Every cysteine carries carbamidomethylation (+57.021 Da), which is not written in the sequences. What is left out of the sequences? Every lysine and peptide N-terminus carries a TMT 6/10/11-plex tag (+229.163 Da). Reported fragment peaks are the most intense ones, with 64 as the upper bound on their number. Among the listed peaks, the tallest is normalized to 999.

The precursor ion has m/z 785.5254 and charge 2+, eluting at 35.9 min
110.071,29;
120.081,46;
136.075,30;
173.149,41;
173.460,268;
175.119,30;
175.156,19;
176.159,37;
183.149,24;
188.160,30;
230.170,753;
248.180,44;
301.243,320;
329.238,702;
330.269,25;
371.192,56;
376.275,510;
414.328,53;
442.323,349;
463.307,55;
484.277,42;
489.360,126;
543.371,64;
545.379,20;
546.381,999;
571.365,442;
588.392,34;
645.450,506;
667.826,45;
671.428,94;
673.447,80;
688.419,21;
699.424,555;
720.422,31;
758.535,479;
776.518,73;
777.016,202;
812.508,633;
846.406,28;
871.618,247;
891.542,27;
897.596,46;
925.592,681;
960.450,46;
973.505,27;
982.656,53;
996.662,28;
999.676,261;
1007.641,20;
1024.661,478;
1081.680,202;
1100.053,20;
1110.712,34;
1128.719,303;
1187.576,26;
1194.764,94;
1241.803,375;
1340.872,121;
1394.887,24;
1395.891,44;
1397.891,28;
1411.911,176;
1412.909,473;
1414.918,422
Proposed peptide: VIEQLLVGLK (high)
Chemical formula: C68[13C]8H134N14[15N]2O18; Precursor error: +5.8 ppm; Taxon: Homo sapiens; Measured neutral mass: 1569.036 Da; Residues the ladder does not order: none
Labelled peaks:
110.071,29 <unknown>;
120.081,46 <unknown>;
136.075,30 <unknown>;
173.149,41 <unknown>;
173.460,268 <unknown>;
175.119,30 <unknown>;
175.156,19 <unknown>;
176.159,37 <unknown>;
183.149,24 <unknown>;
188.160,30 <unknown>;
230.170,753 <cleaved tag>;
248.180,44 <unknown>;
301.243,320 <a1>;
329.238,702 <b1>;
330.269,25 <unknown>;
371.192,56 <int IEQ>;
376.275,510 <y1>;
414.328,53 <a2>;
442.323,349 <b2>;
463.307,55 <unknown>;
484.277,42 <int IEQL>;
489.360,126 <y2>;
543.371,64 <a3>;
545.379,20 <unknown>;
546.381,999 <y3>;
571.365,442 <b3>;
588.392,34 <unknown>;
645.450,506 <y4>;
667.826,45 <unknown>;
671.428,94 <a4>;
673.447,80 <unknown>;
688.419,21 <unknown>;
699.424,555 <b4>;
720.422,31 <unknown>;
758.535,479 <y5>;
776.518,73 <parent-H2O^2+>;
777.016,202 <unknown>;
812.508,633 <b5>;
846.406,28 <unknown>;
871.618,247 <y6>;
891.542,27 <unknown>;
897.596,46 <a6>;
925.592,681 <b6>;
960.450,46 <unknown>;
973.505,27 <unknown>;
982.656,53 <y7-NH3>;
996.662,28 <a7>;
999.676,261 <y7>;
1007.641,20 <b7-NH3>;
1024.661,478 <b7>;
1081.680,202 <b8>;
1100.053,20 <unknown>;
1110.712,34 <y8-H2O>;
1128.719,303 <y8>;
1187.576,26 <unknown>;
1194.764,94 <b9>;
1241.803,375 <y9>;
1340.872,121 <unknown>;
1394.887,24 <unknown>;
1395.891,44 <unknown>;
1397.891,28 <unknown>;
1411.911,176 <unknown>;
1412.909,473 <unknown>;
1414.918,422 <unknown>

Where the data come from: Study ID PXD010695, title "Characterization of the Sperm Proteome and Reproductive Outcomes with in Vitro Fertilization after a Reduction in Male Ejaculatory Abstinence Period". The sample is from Homo sapiens. Conditions of this sample: material: sperm from semen; clinical group: normal. The sample was digested using trypsin. Acquisition: HCD on Orbitrap Fusion.